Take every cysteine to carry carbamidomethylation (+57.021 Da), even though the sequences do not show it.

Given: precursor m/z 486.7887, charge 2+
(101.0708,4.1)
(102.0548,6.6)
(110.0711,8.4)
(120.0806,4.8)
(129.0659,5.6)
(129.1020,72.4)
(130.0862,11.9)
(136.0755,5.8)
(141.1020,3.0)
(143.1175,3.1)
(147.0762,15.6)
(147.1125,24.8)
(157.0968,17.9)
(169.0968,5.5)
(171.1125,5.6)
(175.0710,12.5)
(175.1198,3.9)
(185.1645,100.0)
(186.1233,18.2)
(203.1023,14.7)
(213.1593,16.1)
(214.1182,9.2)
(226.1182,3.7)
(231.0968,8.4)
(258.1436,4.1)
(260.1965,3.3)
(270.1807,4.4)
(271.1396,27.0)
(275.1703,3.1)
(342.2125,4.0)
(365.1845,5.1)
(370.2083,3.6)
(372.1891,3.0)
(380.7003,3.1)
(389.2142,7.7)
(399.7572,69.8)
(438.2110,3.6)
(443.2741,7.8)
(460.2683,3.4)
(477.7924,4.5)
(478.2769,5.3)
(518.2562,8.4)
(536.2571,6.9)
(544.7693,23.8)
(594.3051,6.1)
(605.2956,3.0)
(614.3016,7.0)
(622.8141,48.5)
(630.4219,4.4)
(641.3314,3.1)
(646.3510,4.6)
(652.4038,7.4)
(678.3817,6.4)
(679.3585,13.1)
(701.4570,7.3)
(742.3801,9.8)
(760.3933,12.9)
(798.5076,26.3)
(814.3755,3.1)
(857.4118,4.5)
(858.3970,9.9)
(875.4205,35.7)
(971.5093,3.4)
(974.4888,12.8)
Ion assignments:
y1-H2O	129.10
y7++	399.76
y7	798.51
y1	147.11
a2	147.08
b2	175.07
y1-NH3	130.09
y8++	443.27
int PAKELL	652.40
y6	701.46
Imm-E	102.05
precursor-NH3++	478.28
y5	630.42
y2	260.20
Best hit: SSPAKELLK (very high)
Modified residues: none | Formula: C43H77N11O14 | Monoisotopic mass: 971.5651 Da | Precursor error: -2.4 ppm | Share of listed intensity explained: 34% | Cleavages seen: 6 of 8 | Measured neutral mass: 971.563 Da

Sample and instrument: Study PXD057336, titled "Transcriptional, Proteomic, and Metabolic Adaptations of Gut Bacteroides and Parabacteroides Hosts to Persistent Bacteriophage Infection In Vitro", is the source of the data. The study asks how gut Bacteroides and Parabacteroides hosts adapt to persistent phage infection (crAss-like and other phages), allowing phage and host to coexist. Four phage-host pairs were serially co-cultured with phage, or without phage as controls, for 5 days in FAB medium, with 4 biological replicates each. Cell pellets and culture supernatants were collected at mid-log phase on day 5 for proteomics. Digestion protease: trypsin. Data were collected with HCD fragmentation on Orbitrap Exploris 480.